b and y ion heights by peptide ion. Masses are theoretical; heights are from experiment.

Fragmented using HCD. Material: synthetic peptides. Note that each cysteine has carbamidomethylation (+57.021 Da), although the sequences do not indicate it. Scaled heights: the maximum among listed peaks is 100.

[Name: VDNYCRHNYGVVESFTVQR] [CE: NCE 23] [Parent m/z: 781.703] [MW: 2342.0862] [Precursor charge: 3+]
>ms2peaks
175.119 (4) y1
402.246 (3) y3
473.203 (2) b7^2
503.294 (13) y4
530.225 (20) b8^2
611.757 (48) b9^2
640.267 (34) b10^2
650.362 (15) y5
689.802 (100) b11^2
737.394 (35) y6
739.336 (63) b12^2
768.384 (4) y13^2
803.857 (40) b13^2
846.434 (4) y14^2
847.373 (18) b14^2
866.437 (50) y7
920.907 (4) b15^2
926.450 (8) y15^2
945.400 (8) b7
965.505 (62) y8
1007.981 (7) y16^2
1064.573 (10) y9
1065.003 (8) y17^2
1084.995 (9) b18^2
1121.595 (24) y10
1284.658 (10) y11

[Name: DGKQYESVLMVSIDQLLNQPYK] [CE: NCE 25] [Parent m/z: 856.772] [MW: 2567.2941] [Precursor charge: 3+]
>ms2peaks
147.113 (21) y1
310.176 (7) y2
407.229 (100) y3
454.211 (11) b8^2
510.753 (50) b9^2
535.287 (23) y4
576.274 (38) b10^2
592.273 (5) b5
616.338 (5) y10^2
625.808 (16) b11^2
649.330 (56) y5
659.854 (9) y11^2
669.324 (19) b12^2
709.388 (5) y12^2
721.315 (11) b6
762.414 (67) y6
847.409 (7) b15^2
875.499 (27) y7
903.951 (15) b16^2
907.416 (33) b8
1003.557 (19) y8
1020.500 (43) b9
1081.544 (15) b19^2
1118.584 (67) y9
1151.540 (31) b10
1231.668 (22) y10
1250.609 (28) b11
1318.700 (41) y11
1337.641 (8) b12
1417.769 (11) y12
1548.809 (6) y13

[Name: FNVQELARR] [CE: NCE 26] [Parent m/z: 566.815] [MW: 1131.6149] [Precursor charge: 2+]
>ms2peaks
175.119 (93) y1
262.119 (100) b2
361.187 (32) b3
386.725 (13) y6^2
436.259 (38) y7^2
493.281 (32) y8^2
515.341 (39) y4
618.288 (12) b5
772.442 (17) y6
958.510 (95) b8

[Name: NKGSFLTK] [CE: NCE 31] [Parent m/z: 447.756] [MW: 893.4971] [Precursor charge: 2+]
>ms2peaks
147.113 (26) y1
243.145 (7) b2
248.160 (31) y2
361.245 (8) y3
390.734 (19) y7^2
508.313 (5) y4
534.267 (4) b5
595.345 (8) y5
647.351 (8) b6
652.366 (100) y6
748.399 (3) b7
780.461 (3) y7

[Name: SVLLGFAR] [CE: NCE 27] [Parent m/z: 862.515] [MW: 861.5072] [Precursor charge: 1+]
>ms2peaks
175.119 (100) y1
187.108 (9) b2
300.192 (71) b3
413.276 (21) b4
450.246 (17) y4
470.297 (22) b5
563.330 (19) y5
617.366 (34) b6

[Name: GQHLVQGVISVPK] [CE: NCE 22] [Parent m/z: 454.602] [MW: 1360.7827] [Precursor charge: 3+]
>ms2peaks
147.113 (15) y1
244.166 (39) y2
272.179 (21) y5^2
332.182 (24) b6^2
360.693 (21) b7^2
410.227 (71) b8^2
430.266 (55) y4
436.230 (22) b4
535.299 (35) b5
543.350 (100) y5
642.419 (13) y6
699.440 (53) y7
720.379 (41) b7
819.447 (30) b8

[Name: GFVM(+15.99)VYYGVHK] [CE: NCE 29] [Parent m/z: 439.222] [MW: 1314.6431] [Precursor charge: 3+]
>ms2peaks
147.113 (58) y1
205.097 (55) b2
284.172 (76) y2
302.166 (8) y5^2
304.166 (21) b3
440.262 (74) y4
451.201 (20) b4
506.750 (36) y8^2
550.269 (18) b5
556.284 (24) y9^2
603.325 (100) y5
766.388 (85) y6
865.457 (93) y7
1012.492 (7) y8

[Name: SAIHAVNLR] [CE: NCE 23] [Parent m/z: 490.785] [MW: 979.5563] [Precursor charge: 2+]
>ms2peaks
159.076 (5) b2
175.119 (3) y1
272.160 (6) b3
288.203 (2) y2
355.209 (100) y6^2
402.246 (7) y3
409.219 (26) b4
411.751 (50) y7^2
447.269 (7) y8^2
480.257 (15) b5
501.314 (23) y4
572.352 (52) y5
579.325 (5) b6
693.368 (2) b7
709.410 (36) y6
806.452 (2) b8
822.494 (4) y7

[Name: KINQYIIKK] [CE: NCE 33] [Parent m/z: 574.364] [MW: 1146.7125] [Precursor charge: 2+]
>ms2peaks
147.113 (66) y1
242.186 (32) b2
275.208 (72) y2
356.229 (5) b3
388.292 (26) y3
453.774 (4) y7^2
484.288 (6) b4
501.376 (14) y4
510.316 (12) y8^2
647.351 (30) b5
664.439 (17) y5
760.435 (64) b6
792.498 (11) y6
873.519 (56) b7
906.541 (100) y7
1001.614 (18) b8
1019.625 (54) y8

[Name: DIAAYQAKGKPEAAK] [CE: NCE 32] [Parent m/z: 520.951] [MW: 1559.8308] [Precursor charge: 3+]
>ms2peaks
147.113 (2) y1
218.150 (2) y2
229.118 (14) b2
258.145 (1) y5^2
289.187 (2) y3
300.155 (4) b3
371.193 (1) b4
414.751 (1) y8^2
418.230 (1) y4
450.269 (1) y9^2
514.298 (3) y10^2
515.282 (8) y5
572.311 (1) b11^2
595.830 (15) y11^2
631.349 (21) y12^2
636.833 (1) b12^2
666.867 (100) y13^2
672.351 (1) b13^2
700.399 (7) y7
723.409 (1) y14^2
828.494 (5) y8
899.531 (6) y9
1027.589 (1) y10
1190.653 (1) y11

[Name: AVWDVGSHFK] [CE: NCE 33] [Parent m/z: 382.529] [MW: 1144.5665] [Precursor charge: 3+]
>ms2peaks
147.113 (25) y1
171.113 (45) b2
216.124 (2) y3^2
259.640 (2) y4^2
288.150 (3) y5^2
294.181 (50) y2
337.685 (7) y6^2
395.198 (3) y7^2
431.240 (44) y3
472.219 (1) b4
518.272 (19) y4
575.294 (100) y5
674.362 (57) y6
789.389 (66) y7
975.468 (2) y8